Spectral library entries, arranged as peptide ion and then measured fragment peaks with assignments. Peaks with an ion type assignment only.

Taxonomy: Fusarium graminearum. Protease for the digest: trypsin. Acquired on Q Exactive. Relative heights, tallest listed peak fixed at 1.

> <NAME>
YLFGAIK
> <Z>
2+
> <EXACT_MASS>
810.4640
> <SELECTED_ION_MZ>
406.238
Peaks
84.082, 0.029 Imm-K-NH3
86.097, 0.307 Imm-L/I
120.081, 0.056 Imm-F
129.103, 0.069 y1-H2O
130.087, 0.041 y1-NH3
136.076, 1.000 Imm-Y
147.113, 0.110 y1
205.098, 0.070 int(FG)
233.166, 0.012 int(LF-CO)
242.151, 0.013 int(GAI)
242.187, 0.012 y2-H2O
249.160, 0.377 a2
260.197, 0.091 y2
261.160, 0.012 int(LF)
276.135, 0.217 int(FGA)
277.158, 0.047 b2
318.182, 0.027 int(LFG)
331.235, 0.023 y3
388.256, 0.093 y4
389.219, 0.055 int(LFGA)
535.325, 0.206 y5
648.410, 0.050 y6
ID confidence: 0.99